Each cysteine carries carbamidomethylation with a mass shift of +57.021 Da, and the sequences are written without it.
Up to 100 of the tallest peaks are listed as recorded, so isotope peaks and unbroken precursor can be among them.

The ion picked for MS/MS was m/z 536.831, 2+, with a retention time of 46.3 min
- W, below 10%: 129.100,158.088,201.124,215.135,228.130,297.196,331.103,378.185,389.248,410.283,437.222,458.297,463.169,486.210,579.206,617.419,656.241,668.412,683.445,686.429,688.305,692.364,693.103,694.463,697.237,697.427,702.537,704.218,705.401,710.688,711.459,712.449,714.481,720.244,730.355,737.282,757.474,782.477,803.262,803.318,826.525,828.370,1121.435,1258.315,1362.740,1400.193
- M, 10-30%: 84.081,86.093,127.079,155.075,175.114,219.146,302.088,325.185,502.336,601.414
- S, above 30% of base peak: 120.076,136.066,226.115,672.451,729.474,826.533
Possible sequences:
* FVPGAVLTLR: 98%
Modified residues: none
Bond coverage: 6 of 9
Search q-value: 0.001
Order not shown by the fragments: F1-V2, T8-R10
Annotation: 729.474 y7, 672.451 y6, 502.336 y4, 219.146 a2, 325.185 int. VPGA, 601.414 y5, 826.525 y8, 158.088 y1-17, 389.248 y3, 711.459 y7-18, 712.449 y7-17

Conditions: Peptides were generated by digestion with trypsin.